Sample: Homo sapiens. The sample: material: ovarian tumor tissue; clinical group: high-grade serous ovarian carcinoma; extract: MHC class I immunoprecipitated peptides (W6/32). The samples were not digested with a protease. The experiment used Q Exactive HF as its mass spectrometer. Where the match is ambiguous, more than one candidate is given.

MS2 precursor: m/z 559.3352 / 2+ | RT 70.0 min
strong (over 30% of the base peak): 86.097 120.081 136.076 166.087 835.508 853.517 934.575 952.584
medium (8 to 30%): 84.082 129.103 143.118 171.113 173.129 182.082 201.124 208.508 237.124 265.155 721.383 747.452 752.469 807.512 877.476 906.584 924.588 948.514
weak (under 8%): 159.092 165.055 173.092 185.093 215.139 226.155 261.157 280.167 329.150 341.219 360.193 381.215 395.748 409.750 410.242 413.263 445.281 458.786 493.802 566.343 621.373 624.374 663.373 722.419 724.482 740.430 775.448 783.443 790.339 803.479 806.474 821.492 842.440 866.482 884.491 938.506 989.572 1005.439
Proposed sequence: KPKTPSLTVF
Match probability: 99%
Modifications: none | Molecular formula: C53H88N12O14 | Mass error: +1.4 ppm | Share of listed intensity explained: 61% | Backbone bonds with an ion: 6 of 9 | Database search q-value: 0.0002 | Order taken from the database: K3-T4, P5-L7
Peak labels: 84.082 [immonium K-NH3] | 86.097 [immonium L/I] | 120.081 [immonium F] | 166.087 [y1] | 173.129 [int. SL-CO] | 185.093 [int. PS] | 201.124 [int. SL] | 215.139 [int. LT] | 226.155 [b2] | 265.155 [y2] | 621.373 [b6-H2O] | 624.374 [int. PKTPSL] | 663.373 [y6] | 752.469 [b7] | 835.508 [b8-H2O] | 853.517 [b8] | 924.588 [a9] | 934.575 [b9-H2O] | 952.584 [b9] | 989.572 [y9]